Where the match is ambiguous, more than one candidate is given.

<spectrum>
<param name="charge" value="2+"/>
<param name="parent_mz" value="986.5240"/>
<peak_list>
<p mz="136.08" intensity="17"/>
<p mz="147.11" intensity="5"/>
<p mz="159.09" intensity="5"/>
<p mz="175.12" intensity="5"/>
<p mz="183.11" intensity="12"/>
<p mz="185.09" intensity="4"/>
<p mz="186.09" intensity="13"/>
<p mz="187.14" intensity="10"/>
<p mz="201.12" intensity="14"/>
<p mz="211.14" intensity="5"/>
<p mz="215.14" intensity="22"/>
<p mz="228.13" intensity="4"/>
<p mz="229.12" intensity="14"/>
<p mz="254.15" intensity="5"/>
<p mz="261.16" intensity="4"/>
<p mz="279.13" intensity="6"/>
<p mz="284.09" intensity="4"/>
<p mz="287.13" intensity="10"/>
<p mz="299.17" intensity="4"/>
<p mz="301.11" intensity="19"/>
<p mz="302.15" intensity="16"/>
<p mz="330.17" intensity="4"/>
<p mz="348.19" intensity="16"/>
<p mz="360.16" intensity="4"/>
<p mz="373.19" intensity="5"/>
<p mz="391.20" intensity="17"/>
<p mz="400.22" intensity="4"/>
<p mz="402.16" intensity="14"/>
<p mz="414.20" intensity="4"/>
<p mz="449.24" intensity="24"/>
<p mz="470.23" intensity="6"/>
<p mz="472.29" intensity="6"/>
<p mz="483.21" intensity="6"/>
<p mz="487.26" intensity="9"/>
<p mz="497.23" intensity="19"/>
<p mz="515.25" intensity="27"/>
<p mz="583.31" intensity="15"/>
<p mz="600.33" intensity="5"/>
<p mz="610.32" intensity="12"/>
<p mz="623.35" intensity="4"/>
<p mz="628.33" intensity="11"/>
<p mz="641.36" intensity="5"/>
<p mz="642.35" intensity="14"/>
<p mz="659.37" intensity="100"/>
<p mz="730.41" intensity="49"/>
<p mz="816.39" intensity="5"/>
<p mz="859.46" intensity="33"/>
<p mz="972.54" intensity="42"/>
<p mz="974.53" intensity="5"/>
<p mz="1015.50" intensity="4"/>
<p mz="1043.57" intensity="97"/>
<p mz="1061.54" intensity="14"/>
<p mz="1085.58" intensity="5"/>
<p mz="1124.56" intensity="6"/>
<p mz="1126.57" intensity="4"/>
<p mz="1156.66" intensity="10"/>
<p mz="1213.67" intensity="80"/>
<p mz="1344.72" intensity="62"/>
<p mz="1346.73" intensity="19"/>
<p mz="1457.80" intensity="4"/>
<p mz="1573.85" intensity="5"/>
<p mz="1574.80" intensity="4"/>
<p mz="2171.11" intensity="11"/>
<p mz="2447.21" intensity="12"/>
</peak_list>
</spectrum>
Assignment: LTGQDIMGIALEAPLTSNK
Confidence: 0.99
Molecular formula: C85H146N22O29S
Theoretical neutral mass: 1971.0347 Da
Error: -0.6 ppm
Matched intensity: 77%
Backbone bonds with an ion: 15 of 18
From protein: leucine--tRNA ligase (NEMVEDRAFT_v1g107058, A7S766)
Position in protein: 225-243
Observed mass: 1971.033 Da
Residues the ladder does not order: L1-T2, G3-Q4, P14-L15
Interpreted peaks:
  147.11 y1
  261.16 y2
  348.19 y3
  449.24 y4
  659.37 y6
  730.41 y7
  859.46 y8
  972.54 y9
  1043.57 y10
  1156.66 y11
  1213.67 y12
  1344.72 y13
  1457.80 y14
  215.14 b2
  400.22 b4
  515.25 b5
  628.33 b6
  816.39 b8
  641.36 y6-H2O
  642.35 y6-NH3
  254.15 b3-H2O
  497.23 b5-H2O
  610.32 b6-H2O
  187.14 a2
  600.33 a6
  186.09 int GQ
  201.12 int DI-CO
  211.14 int PL
  229.12 int DI
  287.13 int TGQ
  301.11 int GQD
  360.16 int DIM
  373.19 int MGIA
  402.16 int TGQD
  414.20 int GQDI

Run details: The specimen is from Nematostella vectensis. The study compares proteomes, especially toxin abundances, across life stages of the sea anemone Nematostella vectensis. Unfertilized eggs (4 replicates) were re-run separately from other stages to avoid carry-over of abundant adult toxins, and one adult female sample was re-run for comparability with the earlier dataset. The digest was prepared with trypsin. MS used: Q Exactive. Fragment m/z values are singly charged equivalents where a charge could be assigned, and as recorded otherwise.